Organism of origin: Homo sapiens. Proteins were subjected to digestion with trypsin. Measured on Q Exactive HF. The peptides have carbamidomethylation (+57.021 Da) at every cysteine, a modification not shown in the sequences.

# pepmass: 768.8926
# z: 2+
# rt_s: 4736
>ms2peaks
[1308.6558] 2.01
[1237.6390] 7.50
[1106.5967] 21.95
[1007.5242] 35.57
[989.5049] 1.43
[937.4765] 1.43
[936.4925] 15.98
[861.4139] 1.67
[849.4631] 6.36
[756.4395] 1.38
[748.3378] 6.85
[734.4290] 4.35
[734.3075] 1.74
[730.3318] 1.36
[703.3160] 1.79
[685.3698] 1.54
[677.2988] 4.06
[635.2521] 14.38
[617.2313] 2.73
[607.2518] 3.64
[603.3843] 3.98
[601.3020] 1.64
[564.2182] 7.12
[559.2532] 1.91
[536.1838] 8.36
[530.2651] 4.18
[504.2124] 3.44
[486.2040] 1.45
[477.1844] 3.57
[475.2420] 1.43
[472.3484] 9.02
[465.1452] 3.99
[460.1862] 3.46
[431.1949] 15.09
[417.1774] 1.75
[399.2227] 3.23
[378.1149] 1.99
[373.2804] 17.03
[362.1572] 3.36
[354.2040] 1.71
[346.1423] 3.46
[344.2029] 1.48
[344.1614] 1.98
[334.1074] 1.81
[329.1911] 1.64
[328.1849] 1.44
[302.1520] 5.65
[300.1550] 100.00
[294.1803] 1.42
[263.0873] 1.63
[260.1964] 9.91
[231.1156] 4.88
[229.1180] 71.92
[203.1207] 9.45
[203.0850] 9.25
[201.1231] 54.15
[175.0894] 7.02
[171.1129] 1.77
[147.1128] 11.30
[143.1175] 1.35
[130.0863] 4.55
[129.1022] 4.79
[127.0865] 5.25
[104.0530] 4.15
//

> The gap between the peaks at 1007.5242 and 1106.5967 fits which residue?
gap=99.0725; residue=valine (V); residue mass=99.0684

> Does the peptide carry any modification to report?
Negative.

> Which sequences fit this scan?
1) DLAMVASDMMVLLK	confident

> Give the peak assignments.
[(104.0530, "M immonium"), (129.1022, "y1-H2O"), (130.0863, "y1-NH3"), (143.1175, "int. VA-CO"), (147.1128, "y1"), (171.1129, "int. VA"), (175.0894, "int. AM-CO"), (201.1231, "a2"), (203.0850, "int. AM"), (203.1207, "int. MV-CO"), (229.1180, "b2"), (231.1156, "int. MV"), (260.1964, "y2"), (263.0873, "int. MM"), (300.1550, "b3"), (302.1520, "int. AMV"), (334.1074, "int. SDM"), (362.1572, "int. MMV"), (373.2804, "y3"), (378.1149, "int. DMM"), (431.1949, "b4"), (465.1452, "int. SDMM"), (472.3484, "y4"), (475.2420, "int. MMVL"), (477.1844, "int. DMMV"), (530.2651, "b5"), (601.3020, "b6"), (603.3843, "y5"), (734.4290, "y6"), (849.4631, "y7"), (936.4925, "y8"), (1007.5242, "y9"), (1106.5967, "y10"), (1237.6390, "y11")]

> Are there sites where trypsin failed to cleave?
No site was missed.

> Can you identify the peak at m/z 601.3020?
The signal at m/z 601.3020 is annotated b6: the first 6 residues (DLAMVA), charge 1+.